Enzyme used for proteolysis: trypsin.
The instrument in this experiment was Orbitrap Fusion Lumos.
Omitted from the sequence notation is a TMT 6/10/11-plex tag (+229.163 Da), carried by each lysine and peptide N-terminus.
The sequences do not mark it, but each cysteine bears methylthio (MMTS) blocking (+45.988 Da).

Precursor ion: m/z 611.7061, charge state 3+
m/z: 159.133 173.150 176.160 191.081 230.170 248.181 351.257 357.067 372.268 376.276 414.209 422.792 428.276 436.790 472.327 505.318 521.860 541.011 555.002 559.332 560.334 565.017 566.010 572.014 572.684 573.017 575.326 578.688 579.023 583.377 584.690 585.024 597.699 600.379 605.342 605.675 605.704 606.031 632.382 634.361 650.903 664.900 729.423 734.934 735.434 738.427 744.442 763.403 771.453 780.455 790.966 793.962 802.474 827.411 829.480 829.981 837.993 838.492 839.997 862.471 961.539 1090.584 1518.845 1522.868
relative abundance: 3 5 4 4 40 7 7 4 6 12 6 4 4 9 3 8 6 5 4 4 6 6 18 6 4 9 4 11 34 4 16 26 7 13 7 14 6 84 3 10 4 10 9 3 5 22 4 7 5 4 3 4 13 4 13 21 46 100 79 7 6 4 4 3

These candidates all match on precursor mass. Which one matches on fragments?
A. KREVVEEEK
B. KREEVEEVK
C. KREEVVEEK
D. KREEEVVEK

A
Matching the b and y ions to the spectrum gives 12 for A, 6 for B, 10 for C and 8 for D.

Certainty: firm
Ions assigned: 230.17 (tag ion), 372.27 (b2 2+), 376.28 (y1), 428.28 (b3-NH3 2+), 436.79 (b3 2+), 505.32 (y2), 600.38 (b6 2+), 605.70 (prec-H2O 3+), 606.03 (prec-NH3 3+), 634.36 (y3), 664.90 (b7 2+), 729.42 (b8 2+), 763.40 (y4), 862.47 (y5), 961.54 (y6), 1090.58 (y7)